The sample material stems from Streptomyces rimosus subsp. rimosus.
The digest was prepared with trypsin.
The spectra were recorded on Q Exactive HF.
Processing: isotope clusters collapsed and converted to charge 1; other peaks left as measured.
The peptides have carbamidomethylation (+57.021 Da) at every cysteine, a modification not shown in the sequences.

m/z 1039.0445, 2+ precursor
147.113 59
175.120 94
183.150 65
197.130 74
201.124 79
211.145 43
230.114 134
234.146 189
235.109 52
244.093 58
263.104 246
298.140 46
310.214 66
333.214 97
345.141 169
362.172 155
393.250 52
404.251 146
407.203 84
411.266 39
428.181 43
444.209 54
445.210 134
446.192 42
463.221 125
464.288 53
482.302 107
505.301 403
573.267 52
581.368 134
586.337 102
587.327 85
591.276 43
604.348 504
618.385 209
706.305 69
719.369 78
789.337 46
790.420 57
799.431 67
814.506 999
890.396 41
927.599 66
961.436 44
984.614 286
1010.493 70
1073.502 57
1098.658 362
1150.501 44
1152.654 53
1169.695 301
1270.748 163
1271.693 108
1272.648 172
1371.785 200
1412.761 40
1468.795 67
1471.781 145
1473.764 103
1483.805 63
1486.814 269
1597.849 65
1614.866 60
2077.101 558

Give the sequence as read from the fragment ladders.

The precursor has m/z 1039.0445 and charge 2+, which gives a neutral mass of 2076.074 Da.

y ions read from the C-terminal end; the starting point is water plus a proton (19.018):
y1 147.113: +128.095 = K
y2 234.146: +87.033 = S
y3 333.214: +99.068 = V
y4 404.251: +71.037 = A
y5 505.301: +101.050 = T
y6 618.385: +113.084 = L/I
y8 814.506: +196.121 = a gap, perhaps P + V
y9 927.599: +113.093 = L/I
y10 984.614: +57.015 = G
y11 1098.658: +114.044 = N
y12 1169.695: +71.037 = A
y13 1270.748: +101.053 = T
y14 1371.785: +101.037 = T
y15 1486.814: +115.029 = D
y16 1614.866: +128.052 = Q
MH+ exceeds the last y ion by 462.22, corresponding to an unread stretch

The b ladder begins at 1.007 (a proton) and is read from the N-terminus:
b2 263.104: +262.097 = a gap, perhaps D + F, or M + M
b3 362.172: +99.068 = V
b4 463.221: +101.049 = T
b5 591.276: +128.055 = Q
b6 706.305: +115.029 = D
b ion 1150.501: +444.196 = an unread stretch

The steps fix <gap 262.097>VTQDTTANGL<gap 196.121>LTAVSK, where a mass stands for residues that they leave open. I and L are not distinguished.

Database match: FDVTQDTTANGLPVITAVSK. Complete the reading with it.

FD weighs 262.095, for the gap of 262.097.
PV weighs 196.121, for the gap of 196.121.
Total: 2076.074 Da calculated, 2076.074 Da from the precursor.

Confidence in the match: confident
What each peak is: {"147.113": "y1", "183.150": "int(LP-CO)", "197.130": "int(PV)", "201.124": "int(VT)", "211.145": "int(LP)", "230.114": "int(TQ)", "234.146": "y2", "235.109": "a2", "244.093": "int(QD)", "263.104": "b2", "310.214": "int(LPV)", "333.214": "y3", "345.141": "int(TQD)", "362.172": "b3", "404.251": "y4", "444.209": "int(DVTQ)", "445.210": "b4-H2O", "446.192": "int(TQDT)", "463.221": "b4", "482.302": "int(PVITA)", "505.301": "y5", "573.267": "b5-H2O", "581.368": "int(PVITAV)", "591.276": "b5", "618.385": "y6", "706.305": "b6", "789.337": "b7-H2O", "799.431": "y16-NH3²⁺", "814.506": "y8", "890.396": "b8-H2O", "927.599": "y9", "961.436": "b9-H2O", "984.614": "y10", "1098.658": "y11", "1150.501": "b11", "1152.654": "y12-NH3", "1169.695": "y12", "1270.748": "y13", "1371.785": "y14", "1468.795": "y15-H2O", "1486.814": "y15", "1597.849": "y16-NH3", "1614.866": "y16", "2077.101": "precursor"}